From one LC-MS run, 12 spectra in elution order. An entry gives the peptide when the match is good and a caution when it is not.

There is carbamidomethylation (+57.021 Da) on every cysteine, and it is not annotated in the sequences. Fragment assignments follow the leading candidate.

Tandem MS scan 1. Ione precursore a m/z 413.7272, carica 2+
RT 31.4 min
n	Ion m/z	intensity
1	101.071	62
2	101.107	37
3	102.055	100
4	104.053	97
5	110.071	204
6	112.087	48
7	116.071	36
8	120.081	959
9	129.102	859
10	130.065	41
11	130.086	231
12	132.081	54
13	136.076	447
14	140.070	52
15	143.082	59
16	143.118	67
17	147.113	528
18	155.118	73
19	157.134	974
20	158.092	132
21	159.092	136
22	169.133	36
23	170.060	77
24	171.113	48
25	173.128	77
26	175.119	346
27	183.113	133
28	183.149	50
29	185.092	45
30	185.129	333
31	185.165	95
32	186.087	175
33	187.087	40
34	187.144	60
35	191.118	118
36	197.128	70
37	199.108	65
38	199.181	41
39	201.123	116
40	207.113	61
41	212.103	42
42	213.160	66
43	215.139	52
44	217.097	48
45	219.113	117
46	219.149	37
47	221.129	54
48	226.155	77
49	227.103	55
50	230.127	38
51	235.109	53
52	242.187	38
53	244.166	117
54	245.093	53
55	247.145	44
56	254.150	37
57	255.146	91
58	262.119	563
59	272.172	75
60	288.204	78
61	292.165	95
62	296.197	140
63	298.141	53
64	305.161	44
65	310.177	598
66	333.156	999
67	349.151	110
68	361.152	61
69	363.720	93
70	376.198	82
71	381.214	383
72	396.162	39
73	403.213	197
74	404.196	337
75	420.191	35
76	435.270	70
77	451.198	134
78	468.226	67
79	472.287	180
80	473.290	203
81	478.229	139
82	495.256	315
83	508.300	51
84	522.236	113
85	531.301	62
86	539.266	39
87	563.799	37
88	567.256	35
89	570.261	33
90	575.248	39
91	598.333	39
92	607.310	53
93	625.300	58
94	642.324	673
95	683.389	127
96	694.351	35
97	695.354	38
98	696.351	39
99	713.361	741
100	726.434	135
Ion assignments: y1 at 147.113, y2 at 310.177, y3 at 381.214, y4 at 495.256, y5 at 642.324, y6 at 713.361, b2 at 185.129, y1-H2O at 129.102, y1-NH3 at 130.086, y2-H2O at 292.165, y4-NH3 at 478.229, y5-NH3 at 625.300, a2 at 157.134, int(NA-CO) at 158.092, int(NA) at 186.087, int(AF-CO) at 191.118, int(AY-CO) at 207.113, int(AF) at 219.113, int(AY) at 235.109, int(FN) at 262.119, int(AFN) at 333.156, int(NAY) at 349.151, int(AFNA) at 404.196, Imm-K at 101.107, Imm-F at 120.081, Imm-Y at 136.076
Peptide matches: {"LAFNAYK": "95%"}
Mass error: +1.6 ppm

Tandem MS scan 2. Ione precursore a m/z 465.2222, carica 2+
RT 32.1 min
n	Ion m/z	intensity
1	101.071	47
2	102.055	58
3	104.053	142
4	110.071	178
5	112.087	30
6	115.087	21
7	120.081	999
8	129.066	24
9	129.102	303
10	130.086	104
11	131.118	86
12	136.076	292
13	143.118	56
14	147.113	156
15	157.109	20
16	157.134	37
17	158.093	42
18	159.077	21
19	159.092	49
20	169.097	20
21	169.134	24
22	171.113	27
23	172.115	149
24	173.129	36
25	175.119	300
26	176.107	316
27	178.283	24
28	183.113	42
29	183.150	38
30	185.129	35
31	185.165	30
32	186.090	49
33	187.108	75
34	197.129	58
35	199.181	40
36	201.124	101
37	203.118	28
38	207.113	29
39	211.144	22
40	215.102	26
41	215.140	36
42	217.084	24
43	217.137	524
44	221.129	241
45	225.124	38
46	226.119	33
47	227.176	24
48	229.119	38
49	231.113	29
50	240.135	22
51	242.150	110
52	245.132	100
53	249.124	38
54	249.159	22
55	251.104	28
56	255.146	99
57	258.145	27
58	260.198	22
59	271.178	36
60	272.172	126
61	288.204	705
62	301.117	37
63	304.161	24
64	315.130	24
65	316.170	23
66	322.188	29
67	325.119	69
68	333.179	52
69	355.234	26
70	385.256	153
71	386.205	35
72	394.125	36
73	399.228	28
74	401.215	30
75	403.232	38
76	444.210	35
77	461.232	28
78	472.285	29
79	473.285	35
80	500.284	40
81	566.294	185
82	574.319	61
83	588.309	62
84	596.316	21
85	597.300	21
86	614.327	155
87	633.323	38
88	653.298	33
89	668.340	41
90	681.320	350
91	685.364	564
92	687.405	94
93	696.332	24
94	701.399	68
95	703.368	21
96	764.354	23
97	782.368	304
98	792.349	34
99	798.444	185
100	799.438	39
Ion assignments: y1 at 175.119, y2 at 288.204, y3 at 403.232, y4 at 566.294, y5 at 681.320, y6 at 782.368, b2 at 249.124, y1-H2O at 157.109, y1-NH3 at 158.093, y2-NH3 at 271.178, y3-NH3 at 386.205, y6-H2O at 764.354, b2-H2O at 231.113, a2 at 221.129, int(DYD) at 394.125, Imm-R-NH3 at 112.087, Imm-F at 120.081, Imm-Y at 136.076
Peptide matches: {"FTDYDIR": "98%"}
Mass error: +0.9 ppm

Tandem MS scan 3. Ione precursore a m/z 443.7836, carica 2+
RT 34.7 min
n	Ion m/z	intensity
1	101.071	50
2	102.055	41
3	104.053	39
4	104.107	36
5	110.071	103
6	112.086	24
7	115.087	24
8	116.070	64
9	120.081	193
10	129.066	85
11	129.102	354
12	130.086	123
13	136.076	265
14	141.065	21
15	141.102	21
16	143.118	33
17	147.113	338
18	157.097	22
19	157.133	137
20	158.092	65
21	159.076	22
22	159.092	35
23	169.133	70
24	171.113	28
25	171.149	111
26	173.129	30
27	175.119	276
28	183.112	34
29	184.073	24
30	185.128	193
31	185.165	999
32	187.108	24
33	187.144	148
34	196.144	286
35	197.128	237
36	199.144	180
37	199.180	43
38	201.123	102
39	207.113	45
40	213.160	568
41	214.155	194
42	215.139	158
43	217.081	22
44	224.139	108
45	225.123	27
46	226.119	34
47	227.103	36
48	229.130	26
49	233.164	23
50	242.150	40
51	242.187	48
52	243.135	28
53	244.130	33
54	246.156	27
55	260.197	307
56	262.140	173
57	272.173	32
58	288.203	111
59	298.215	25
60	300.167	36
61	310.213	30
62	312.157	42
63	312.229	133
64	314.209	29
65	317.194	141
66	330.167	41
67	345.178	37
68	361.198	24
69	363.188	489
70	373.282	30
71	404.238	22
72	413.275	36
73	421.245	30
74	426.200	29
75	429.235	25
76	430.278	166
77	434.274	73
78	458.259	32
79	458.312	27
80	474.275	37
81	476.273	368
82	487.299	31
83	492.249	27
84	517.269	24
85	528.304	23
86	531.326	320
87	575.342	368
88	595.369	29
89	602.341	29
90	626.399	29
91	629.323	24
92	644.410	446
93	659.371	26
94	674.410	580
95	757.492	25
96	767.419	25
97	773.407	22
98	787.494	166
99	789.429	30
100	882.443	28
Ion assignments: y1 at 147.113, y2 at 262.140, y3 at 363.188, y4 at 476.273, y5 at 575.342, y6 at 674.410, y7 at 787.494, b2 at 213.160, b3 at 312.229, y1-H2O at 129.102, y1-NH3 at 130.086, y2-H2O at 244.130, y3-H2O at 345.178, y4-H2O at 458.259, a2 at 185.165, int(LTD-H2O) at 312.157, int(VLT) at 314.209, int(LTD) at 330.167, int(VVLT) at 413.275, int(VLTD) at 429.235
Peptide matches: {"VLVVLTDK": "50%", "VIVVITDK": "50%"}

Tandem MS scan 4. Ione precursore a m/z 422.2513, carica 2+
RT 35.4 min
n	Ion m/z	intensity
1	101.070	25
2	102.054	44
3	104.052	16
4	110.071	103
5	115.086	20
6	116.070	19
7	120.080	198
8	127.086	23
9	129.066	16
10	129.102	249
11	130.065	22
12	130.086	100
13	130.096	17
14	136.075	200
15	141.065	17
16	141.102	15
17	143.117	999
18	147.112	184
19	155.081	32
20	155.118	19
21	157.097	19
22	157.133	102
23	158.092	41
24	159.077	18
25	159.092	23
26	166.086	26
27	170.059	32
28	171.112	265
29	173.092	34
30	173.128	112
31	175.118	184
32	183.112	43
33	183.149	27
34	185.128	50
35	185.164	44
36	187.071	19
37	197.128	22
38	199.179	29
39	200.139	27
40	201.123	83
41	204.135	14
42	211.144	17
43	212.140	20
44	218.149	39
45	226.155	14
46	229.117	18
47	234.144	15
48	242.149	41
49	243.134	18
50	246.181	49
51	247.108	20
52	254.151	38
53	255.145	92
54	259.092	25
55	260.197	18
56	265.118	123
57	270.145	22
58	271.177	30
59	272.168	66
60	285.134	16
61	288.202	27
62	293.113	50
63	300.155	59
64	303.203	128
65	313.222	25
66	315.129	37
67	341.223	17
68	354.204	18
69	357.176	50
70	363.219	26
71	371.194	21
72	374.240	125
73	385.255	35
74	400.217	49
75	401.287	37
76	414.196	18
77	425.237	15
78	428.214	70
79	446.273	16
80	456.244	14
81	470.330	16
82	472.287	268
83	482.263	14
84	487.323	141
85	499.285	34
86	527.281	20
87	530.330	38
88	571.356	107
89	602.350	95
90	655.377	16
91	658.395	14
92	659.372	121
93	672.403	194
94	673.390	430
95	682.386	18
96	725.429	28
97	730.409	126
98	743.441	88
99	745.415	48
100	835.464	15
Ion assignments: y1 at 147.112, y2 at 246.181, y3 at 303.203, y4 at 374.240, y5 at 487.323, y6 at 602.350, y7 at 673.390, b2 at 171.112, b3 at 242.149, b4 at 357.176, y1-H2O at 129.102, y1-NH3 at 130.086, y7-H2O at 655.377, a2 at 143.117, int(IAD) at 300.155, int(ADIA) at 371.194
Peptide matches: {"GIADIAGVK": "98%"}
Mass error: +2.2 ppm

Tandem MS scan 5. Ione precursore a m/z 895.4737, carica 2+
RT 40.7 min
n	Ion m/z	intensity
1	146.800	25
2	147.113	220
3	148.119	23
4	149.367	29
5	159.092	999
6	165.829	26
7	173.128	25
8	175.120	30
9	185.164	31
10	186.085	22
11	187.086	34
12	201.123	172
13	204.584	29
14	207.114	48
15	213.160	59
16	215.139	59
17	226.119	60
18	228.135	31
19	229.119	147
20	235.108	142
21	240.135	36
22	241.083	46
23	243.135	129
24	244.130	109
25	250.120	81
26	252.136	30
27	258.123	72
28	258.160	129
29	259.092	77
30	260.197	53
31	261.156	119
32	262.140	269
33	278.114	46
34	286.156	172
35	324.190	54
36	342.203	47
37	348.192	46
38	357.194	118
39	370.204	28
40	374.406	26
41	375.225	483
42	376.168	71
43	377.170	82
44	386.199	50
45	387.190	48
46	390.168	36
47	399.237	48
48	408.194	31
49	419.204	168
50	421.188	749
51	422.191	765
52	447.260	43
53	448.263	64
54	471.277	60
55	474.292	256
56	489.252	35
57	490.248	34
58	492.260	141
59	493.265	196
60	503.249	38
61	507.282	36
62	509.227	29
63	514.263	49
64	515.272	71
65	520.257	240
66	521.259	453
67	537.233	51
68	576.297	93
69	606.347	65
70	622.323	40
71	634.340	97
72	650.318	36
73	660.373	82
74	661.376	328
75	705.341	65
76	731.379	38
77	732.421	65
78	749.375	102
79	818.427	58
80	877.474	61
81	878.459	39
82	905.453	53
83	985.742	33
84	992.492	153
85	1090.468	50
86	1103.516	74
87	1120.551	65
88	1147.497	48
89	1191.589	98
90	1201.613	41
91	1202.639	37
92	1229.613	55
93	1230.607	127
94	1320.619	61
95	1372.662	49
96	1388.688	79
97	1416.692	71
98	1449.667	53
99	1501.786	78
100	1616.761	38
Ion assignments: no ion series assigned
Peptide matches: none found

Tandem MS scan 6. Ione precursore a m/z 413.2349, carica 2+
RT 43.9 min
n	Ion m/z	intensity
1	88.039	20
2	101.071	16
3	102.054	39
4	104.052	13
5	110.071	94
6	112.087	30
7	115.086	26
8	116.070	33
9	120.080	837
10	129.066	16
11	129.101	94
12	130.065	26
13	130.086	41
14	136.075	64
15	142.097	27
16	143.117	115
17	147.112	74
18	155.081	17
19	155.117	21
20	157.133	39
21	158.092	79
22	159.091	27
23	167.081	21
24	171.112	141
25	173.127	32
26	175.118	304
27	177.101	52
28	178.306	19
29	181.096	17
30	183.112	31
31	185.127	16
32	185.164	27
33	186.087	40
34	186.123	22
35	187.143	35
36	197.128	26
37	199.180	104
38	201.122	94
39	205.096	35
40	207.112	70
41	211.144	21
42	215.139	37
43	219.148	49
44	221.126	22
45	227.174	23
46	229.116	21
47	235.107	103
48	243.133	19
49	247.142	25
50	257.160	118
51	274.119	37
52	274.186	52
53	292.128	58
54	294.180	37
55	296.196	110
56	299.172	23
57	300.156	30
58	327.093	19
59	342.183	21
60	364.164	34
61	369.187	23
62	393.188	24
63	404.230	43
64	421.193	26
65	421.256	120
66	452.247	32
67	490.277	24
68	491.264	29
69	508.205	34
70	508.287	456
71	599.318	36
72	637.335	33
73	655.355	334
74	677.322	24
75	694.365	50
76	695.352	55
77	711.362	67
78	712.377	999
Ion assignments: y1 at 175.118, y2 at 274.186, y3 at 421.256, y4 at 508.287, y5 at 655.355, y6 at 712.377, b2 at 171.112, y1-NH3 at 158.092, y2-NH3 at 257.160, y4-H2O at 490.277, y4-NH3 at 491.264, y6-H2O at 694.365, y6-NH3 at 695.352, a2 at 143.117, p-H2O^2+ at 404.230, int(GF-CO) at 177.101, int(GF) at 205.096, int(FS-CO) at 207.112, int(FV-CO) at 219.148, int(FS) at 235.107, int(FV) at 247.142, int(GFS-H2O) at 274.119, int(GFS) at 292.128, Imm-R-NH3 at 112.087, Imm-F at 120.080
Peptide matches: {"LGFSFVR": "95%"}
Mass error: +0.9 ppm

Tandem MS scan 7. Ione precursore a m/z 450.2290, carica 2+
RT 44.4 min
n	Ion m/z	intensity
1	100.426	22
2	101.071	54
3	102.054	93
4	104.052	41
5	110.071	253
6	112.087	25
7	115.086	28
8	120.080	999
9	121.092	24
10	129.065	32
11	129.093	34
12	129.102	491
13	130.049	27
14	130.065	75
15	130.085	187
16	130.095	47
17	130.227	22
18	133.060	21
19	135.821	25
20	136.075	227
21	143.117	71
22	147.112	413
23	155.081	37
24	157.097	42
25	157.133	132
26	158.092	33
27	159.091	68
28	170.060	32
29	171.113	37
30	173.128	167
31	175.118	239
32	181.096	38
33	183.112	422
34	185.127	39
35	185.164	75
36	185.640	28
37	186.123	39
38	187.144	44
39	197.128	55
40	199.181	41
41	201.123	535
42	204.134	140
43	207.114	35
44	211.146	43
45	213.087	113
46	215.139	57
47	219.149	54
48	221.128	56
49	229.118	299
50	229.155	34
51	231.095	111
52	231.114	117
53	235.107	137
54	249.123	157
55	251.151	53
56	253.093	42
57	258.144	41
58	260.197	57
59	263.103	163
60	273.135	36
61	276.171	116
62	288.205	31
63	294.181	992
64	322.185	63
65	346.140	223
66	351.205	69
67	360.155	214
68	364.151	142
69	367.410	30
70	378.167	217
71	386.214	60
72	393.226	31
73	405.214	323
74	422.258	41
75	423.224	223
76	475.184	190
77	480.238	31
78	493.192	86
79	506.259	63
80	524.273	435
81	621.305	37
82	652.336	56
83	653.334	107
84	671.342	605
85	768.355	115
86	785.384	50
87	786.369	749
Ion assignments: y1 at 147.112, y2 at 294.181, y3 at 423.224, y4 at 524.273, y5 at 671.342, y6 at 786.369, b2 at 229.118, y1-H2O at 129.102, y1-NH3 at 130.085, y2-H2O at 276.171, y3-H2O at 405.214, y4-H2O at 506.259, y5-H2O at 653.334, y6-H2O at 768.355, a2 at 201.123, int(FT-CO) at 221.128, int(FT-H2O) at 231.114, int(DF-CO) at 235.107, int(FT) at 249.123, int(DF) at 263.103, int(DFT-H2O) at 346.140, int(FTE-H2O) at 360.155, int(DFT) at 364.151, int(FTE) at 378.167, int(DFTE) at 493.192, Imm-E at 102.054, Imm-F at 120.080
Peptide matches: {"LDFTEFK": "95%"}
Mass error: -0.2 ppm

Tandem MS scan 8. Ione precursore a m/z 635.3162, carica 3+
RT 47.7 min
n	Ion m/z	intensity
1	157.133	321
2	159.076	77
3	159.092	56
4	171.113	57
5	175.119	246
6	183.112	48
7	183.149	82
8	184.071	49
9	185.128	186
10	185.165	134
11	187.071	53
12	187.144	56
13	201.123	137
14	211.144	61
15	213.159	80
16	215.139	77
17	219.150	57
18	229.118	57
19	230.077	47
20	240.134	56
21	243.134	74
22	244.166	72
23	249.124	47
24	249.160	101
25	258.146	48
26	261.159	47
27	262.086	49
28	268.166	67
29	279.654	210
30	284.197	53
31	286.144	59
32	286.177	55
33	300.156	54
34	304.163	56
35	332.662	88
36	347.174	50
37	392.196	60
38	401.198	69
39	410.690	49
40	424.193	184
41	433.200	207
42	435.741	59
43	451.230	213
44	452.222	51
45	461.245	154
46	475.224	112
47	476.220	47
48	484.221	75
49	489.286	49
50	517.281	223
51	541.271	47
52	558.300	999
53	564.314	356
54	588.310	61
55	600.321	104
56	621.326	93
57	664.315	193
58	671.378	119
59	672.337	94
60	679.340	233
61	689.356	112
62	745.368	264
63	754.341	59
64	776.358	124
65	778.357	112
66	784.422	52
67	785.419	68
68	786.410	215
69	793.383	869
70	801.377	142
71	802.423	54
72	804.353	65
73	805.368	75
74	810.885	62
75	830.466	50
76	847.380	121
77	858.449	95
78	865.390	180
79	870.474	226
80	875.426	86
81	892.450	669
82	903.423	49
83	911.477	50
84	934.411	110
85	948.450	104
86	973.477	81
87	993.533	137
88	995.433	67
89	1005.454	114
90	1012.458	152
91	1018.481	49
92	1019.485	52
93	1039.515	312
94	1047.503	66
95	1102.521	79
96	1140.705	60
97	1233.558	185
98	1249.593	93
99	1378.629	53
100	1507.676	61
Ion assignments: y1 at 175.119, y4 at 461.245, y5 at 558.300, y5^2+ at 279.654, y6 at 671.378, y7 at 786.410, b2 at 187.071, b3 at 300.156, b9 at 1005.454, b11 at 1233.558, y5-NH3 at 541.271, a2 at 159.076
Peptide matches: {"DAIEKEDFGLDLPSAQR": "98%"}
Mass error: -2.9 ppm

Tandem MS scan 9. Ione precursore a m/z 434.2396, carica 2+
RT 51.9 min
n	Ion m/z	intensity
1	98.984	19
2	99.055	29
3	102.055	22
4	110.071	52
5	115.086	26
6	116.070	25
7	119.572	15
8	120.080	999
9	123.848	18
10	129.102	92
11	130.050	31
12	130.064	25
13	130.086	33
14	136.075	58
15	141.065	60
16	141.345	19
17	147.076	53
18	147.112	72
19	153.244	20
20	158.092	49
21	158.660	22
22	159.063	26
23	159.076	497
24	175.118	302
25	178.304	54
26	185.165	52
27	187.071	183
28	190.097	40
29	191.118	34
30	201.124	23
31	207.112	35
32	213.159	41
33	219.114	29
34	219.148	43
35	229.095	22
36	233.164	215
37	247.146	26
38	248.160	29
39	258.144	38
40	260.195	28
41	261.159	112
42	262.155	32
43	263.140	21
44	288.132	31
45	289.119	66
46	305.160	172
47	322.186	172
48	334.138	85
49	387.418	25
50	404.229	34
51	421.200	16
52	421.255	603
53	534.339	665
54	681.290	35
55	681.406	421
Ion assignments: y1 at 175.118, y2 at 322.186, y3 at 421.255, y4 at 534.339, y5 at 681.406, b2 at 187.071, b3 at 334.138, y1-NH3 at 158.092, y2-NH3 at 305.160, y3-NH3 at 404.229, a2 at 159.076, int(LV-CO) at 185.165, int(AF-CO) at 191.118, int(LV) at 213.159, int(AF) at 219.114, int(FL-CO) at 233.164, int(FL) at 261.159, Imm-F at 120.080
Peptide matches: {"DAFLVFR": "85%"}
Mass error: -0.5 ppm

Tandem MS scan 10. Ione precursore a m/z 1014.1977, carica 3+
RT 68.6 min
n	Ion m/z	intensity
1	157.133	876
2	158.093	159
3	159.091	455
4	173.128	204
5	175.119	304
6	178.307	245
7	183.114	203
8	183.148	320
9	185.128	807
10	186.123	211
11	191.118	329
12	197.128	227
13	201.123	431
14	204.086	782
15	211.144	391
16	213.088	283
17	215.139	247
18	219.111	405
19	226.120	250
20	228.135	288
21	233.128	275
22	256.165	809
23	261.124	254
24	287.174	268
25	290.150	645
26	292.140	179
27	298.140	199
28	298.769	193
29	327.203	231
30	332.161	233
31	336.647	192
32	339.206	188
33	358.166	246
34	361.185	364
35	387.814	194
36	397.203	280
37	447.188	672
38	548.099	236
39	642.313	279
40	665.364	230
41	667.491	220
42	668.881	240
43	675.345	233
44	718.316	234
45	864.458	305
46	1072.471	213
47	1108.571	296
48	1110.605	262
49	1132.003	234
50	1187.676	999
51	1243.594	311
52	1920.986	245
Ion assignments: no ion series assigned
Peptide matches: unassigned

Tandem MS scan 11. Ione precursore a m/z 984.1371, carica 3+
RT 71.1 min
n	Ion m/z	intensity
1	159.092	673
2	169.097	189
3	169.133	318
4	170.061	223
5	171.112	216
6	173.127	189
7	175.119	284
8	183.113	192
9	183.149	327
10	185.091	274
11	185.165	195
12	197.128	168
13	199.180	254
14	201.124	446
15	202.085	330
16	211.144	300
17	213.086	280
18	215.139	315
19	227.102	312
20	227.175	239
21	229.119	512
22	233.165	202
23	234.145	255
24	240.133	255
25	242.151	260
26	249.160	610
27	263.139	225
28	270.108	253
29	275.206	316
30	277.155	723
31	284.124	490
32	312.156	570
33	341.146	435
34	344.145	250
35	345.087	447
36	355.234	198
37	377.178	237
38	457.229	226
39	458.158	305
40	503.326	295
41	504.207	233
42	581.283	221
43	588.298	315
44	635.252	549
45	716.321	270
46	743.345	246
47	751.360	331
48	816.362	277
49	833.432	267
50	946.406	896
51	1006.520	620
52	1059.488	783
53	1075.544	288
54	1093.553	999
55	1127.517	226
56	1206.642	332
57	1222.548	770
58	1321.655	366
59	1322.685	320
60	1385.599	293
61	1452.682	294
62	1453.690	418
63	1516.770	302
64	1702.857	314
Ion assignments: y2 at 275.206, y4 at 503.326, y9 at 1006.520, y10 at 1093.553, y11 at 1206.642, y12 at 1321.655, y13 at 1452.682, b5 at 635.252, b8 at 946.406, b9 at 1059.488, b10 at 1222.548, b11 at 1385.599, y10-H2O at 1075.544, int(PVD) at 312.156, int(PEN) at 341.146, int(VED) at 344.145, int(VEDL) at 457.229, int(PENY) at 504.207, int(PVDLY) at 588.298, y13 M+1 at 1453.690
Peptide matches: {"MPENYPVDLYYLMDLSGSMVEDLKK": "99%"}
Mass error: +1.5 ppm

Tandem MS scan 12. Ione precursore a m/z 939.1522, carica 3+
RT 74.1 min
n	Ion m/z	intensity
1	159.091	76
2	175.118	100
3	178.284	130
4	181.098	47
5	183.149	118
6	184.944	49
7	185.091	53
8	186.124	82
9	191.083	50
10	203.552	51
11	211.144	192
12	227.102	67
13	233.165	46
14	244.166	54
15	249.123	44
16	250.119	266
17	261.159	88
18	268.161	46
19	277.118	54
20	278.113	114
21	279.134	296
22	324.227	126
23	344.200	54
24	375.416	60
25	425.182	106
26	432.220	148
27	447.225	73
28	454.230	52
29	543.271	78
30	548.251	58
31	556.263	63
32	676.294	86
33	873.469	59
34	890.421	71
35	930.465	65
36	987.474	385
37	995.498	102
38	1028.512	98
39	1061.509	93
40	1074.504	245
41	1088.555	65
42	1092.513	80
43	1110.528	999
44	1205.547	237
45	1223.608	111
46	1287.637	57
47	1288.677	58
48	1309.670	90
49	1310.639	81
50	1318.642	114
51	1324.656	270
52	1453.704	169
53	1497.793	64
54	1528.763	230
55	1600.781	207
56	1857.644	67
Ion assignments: y1 at 175.118, y3 at 432.220, y5 at 676.294, y7 at 890.421, y8 at 987.474, y9 at 1074.504, y10 at 1205.547, y11 at 1318.642, y13 at 1528.763, b2 at 277.118, b10 at 1061.509, b14 at 1497.793, a2 at 249.123, int(ILP) at 324.227, int(PTLED) at 556.263
Peptide matches: {"EFGAGPLFNQILPLLMSPTLEDQER": "90%"}
Mass error: +3.0 ppm

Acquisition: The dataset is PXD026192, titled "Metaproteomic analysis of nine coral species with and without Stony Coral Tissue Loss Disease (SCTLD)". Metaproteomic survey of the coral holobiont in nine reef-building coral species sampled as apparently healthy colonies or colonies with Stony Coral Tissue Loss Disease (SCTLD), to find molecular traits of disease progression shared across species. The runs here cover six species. Sample details: organism: Dichocoenia stokesii; material: coral nubbin (tissue with skeleton). The sample was digested using trypsin. Instrument | Orbitrap Fusion Lumos.